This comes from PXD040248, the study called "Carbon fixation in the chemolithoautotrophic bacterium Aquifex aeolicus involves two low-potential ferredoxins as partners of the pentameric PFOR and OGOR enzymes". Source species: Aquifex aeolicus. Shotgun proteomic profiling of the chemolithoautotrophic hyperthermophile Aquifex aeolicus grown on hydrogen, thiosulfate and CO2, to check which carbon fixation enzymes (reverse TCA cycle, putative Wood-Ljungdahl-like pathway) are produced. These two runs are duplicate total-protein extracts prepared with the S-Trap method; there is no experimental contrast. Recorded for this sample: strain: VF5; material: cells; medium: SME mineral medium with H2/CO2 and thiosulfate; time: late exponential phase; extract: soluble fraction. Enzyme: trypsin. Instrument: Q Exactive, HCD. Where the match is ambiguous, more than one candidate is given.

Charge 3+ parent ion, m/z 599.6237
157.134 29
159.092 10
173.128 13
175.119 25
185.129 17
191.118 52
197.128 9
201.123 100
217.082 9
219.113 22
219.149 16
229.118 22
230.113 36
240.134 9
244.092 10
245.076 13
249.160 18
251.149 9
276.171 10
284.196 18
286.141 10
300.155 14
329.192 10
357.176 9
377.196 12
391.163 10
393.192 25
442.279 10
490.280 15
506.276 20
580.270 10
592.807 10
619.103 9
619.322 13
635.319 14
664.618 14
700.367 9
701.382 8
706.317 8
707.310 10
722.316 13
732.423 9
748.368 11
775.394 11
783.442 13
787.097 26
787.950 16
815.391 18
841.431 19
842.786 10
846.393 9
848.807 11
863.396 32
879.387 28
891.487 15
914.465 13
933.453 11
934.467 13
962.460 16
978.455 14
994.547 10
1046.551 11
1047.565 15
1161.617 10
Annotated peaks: 175.12 -> y1, 377.20 -> y3, 490.28 -> y4, 619.32 -> y5, 748.37 -> y6, 863.40 -> y7, 962.46 -> y8, 185.13 -> b2, 722.32 -> b6, 934.47 -> b8, 157.13 -> a2
Interpretation: ALM(ox)FNEIVDEEIAMR - 95%; else ALMFNEIVDEEIAM(ox)R - 5%
Positional isomers that this scan does not fully resolve.
Modifications: oxidation on M3
Molecular formula: C77H125N19O26S2
Calculated monoisotopic mass: 1795.8485 Da
Mass error: +0.5 ppm
Share of listed intensity explained: 19%
Organism: Aquifex aeolicus
Order not fixed by the main ion series: A1-L2, M3-E6, A13-M14